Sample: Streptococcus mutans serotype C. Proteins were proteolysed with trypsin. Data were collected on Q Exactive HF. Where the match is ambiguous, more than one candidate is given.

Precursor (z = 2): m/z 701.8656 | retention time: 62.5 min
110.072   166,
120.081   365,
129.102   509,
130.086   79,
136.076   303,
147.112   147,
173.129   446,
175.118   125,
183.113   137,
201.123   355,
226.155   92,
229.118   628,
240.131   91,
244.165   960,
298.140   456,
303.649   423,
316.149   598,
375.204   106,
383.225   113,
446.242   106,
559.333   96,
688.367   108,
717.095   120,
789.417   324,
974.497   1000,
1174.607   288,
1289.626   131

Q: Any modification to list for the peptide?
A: No.

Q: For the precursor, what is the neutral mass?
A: 1401.717 Da; that is (m/z − 1.00728) times 2.

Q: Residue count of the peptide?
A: Its length is 13 residues.

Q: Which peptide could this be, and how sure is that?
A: IDSLGQTEIAMPK 99%

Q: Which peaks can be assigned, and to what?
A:
* 147.112 = y1
* 244.165 = y2
* 375.204 = y3
* 446.242 = y4
* 559.333 = y5
* 688.367 = y6
* 789.417 = y7
* 974.497 = y9
* 1174.607 = y11
* 1289.626 = y12
* 229.118 = b2
* 316.149 = b3
* 129.102 = y1-H2O
* 130.086 = y1-NH3
* 226.155 = y2-H2O
* 298.140 = b3-H2O
* 201.123 = a2